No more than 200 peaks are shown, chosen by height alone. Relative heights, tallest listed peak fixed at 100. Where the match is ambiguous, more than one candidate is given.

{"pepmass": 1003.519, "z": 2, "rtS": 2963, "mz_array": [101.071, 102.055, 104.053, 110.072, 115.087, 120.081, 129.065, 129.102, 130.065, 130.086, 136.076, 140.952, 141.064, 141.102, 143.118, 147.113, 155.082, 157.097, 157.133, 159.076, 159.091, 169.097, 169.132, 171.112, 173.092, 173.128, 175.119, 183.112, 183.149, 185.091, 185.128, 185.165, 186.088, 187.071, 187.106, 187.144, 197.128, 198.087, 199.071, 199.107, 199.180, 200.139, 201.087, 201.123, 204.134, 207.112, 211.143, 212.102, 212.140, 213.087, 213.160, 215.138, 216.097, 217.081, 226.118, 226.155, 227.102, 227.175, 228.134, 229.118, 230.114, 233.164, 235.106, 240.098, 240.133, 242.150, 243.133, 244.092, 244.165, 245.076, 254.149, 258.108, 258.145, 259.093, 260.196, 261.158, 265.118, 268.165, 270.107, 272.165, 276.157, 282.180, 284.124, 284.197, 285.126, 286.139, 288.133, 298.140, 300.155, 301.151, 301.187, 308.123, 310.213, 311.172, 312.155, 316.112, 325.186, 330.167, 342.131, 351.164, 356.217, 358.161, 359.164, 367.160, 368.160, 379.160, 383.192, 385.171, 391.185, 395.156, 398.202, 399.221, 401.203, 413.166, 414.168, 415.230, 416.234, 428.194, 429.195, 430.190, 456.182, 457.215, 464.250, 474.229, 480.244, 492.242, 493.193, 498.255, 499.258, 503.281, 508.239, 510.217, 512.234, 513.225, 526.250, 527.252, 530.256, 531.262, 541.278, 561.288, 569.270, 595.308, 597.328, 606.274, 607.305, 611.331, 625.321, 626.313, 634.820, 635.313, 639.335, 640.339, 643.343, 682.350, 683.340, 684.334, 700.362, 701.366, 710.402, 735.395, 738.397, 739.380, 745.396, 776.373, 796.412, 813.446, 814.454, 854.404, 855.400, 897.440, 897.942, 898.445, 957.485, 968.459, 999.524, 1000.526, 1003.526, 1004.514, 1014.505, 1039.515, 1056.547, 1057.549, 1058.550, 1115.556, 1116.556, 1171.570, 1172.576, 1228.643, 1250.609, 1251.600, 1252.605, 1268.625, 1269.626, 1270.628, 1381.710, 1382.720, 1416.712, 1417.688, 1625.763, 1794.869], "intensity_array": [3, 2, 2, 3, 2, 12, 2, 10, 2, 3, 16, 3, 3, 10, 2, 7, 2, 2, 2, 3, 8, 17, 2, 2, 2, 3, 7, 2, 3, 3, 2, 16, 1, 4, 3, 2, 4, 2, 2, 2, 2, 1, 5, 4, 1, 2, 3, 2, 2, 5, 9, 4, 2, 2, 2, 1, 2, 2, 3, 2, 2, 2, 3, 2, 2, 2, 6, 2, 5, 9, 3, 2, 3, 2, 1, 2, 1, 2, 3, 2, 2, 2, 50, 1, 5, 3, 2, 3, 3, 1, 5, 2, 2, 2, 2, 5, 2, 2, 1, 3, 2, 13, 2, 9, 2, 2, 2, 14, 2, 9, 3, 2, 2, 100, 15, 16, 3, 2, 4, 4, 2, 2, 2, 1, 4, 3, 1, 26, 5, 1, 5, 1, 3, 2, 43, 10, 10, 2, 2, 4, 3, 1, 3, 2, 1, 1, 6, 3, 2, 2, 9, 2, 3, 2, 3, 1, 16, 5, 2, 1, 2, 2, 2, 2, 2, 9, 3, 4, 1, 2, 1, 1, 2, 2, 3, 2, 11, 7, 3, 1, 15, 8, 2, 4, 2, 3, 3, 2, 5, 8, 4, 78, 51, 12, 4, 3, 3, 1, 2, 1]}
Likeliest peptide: no reliable match
Measured neutral mass: 2005.023 Da

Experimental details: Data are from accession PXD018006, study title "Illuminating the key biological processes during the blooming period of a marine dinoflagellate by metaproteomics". Sampled organism(s): Prorocentrum donghaiense. Trypsin digestion, Strata-X C18 desalting, high-pH reversed-phase fractionation into 10 fractions, each analysed twice by nano-LC-MS/MS on a Q Exactive HF, data-dependent top-30 acquisition, label-free. Peptides were generated by digestion with trypsin. Instrument: Q Exactive HF, HCD.